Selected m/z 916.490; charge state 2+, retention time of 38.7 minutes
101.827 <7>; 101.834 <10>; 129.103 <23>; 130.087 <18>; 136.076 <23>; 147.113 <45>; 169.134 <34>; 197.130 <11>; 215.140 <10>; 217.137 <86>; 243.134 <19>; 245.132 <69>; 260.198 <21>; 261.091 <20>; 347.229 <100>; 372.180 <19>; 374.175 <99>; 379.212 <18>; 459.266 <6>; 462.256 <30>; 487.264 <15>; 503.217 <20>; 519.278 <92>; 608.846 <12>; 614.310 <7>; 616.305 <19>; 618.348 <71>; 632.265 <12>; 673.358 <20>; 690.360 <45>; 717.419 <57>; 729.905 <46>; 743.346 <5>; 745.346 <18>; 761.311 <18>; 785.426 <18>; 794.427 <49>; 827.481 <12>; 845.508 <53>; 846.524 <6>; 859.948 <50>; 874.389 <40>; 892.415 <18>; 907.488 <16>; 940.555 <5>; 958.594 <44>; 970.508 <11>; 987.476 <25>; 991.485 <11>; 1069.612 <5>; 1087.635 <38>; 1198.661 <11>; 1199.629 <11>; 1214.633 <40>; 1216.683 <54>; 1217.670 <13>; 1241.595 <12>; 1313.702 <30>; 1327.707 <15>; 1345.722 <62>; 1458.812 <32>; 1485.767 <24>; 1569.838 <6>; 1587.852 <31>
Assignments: y1 +K 147.113, y2 +L 260.198, y3 +S 347.229, y4 +N(+0.98) 462.256, y5 +G 519.278, y6 +V 618.348, y7 +V 717.419, y8 +K 845.508, y9 +L 958.594, y10 +E 1087.635, y11 +E 1216.683, y11²⁺ 608.846, y12 +E 1345.722, y12²⁺ 673.358, y13 +L 1458.812, y13²⁺ 729.905, y14 +E 1587.852, y14²⁺ 794.427, y15²⁺ +M 859.948, b2 +IM 245.132, b3 +E 374.175, b4 +L 487.264, b5 +E 616.305, b6 +E 745.346, b7 +E 874.389, b8 +L 987.476, b10 +KV 1214.633, b11 +V 1313.702, b13 +GN(+0.98) 1485.767, y1-H2O 129.103, y1-NH3 130.087, y11-H2O 1198.661, y12-H2O 1327.707, y14-H2O 1569.838, y14-H2O²⁺ 785.426, a2 217.137, a4 459.266, precursor-H2O²⁺ 907.488, int EL-CO 215.140, int EL 243.134, int ME 261.091, int ELE 372.180, int MELE 503.217
ID: IMELEEELKVVGN(+0.98)SLK
Assignment confidence: confident
Mods: deamidation on N13
Formula: C80H138N18O28S
Calculated mass: 1830.9649 Da
Intensity explained: 84%
Bonds covered: 15 of 15
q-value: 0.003
Neutral mass: 1830.965 Da

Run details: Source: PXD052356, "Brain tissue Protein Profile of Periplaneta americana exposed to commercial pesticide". organism=Periplaneta americana. Recorded for this sample: material: brain tissue; treatment: commercial pesticide (Laxman Rekha). Cleaved with trypsin. Mass spectrometer: Q Exactive. Fragmentation method: HCD.